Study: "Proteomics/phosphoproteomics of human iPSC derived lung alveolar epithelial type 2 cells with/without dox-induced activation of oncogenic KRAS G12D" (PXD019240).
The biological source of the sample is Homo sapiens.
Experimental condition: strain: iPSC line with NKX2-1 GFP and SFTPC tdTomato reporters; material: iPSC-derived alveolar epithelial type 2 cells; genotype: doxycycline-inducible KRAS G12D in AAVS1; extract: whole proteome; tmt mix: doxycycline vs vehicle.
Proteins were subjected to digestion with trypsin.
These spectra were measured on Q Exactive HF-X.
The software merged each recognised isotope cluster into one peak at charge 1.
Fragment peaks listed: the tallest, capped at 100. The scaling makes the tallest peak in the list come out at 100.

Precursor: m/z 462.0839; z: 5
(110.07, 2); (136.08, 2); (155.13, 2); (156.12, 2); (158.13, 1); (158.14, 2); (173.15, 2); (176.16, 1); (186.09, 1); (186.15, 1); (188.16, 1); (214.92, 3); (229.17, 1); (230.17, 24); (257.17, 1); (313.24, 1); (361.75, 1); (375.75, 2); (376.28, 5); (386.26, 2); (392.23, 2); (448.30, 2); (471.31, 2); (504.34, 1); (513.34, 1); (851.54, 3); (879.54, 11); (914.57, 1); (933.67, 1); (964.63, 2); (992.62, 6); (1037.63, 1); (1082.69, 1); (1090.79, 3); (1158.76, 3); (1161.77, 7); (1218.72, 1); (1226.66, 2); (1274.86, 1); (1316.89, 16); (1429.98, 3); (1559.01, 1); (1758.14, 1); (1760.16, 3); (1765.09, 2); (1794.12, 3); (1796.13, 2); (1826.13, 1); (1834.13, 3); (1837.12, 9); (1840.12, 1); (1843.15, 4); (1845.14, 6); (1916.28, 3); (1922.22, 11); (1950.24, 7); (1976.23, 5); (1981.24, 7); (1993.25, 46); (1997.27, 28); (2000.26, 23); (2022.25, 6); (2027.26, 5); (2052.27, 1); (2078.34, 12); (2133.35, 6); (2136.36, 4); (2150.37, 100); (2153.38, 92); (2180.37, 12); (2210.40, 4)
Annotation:
y1: 376.28
y2: 513.34
y2^2: 257.17
imm. H: 110.07
cleaved tag: 230.17
Call: [Acetyl]-AANK[TMT6plex]PK[TMT6plex]GQNSLALHK[TMT6plex] (60%)
Precursor neutral mass: 2305.383 Da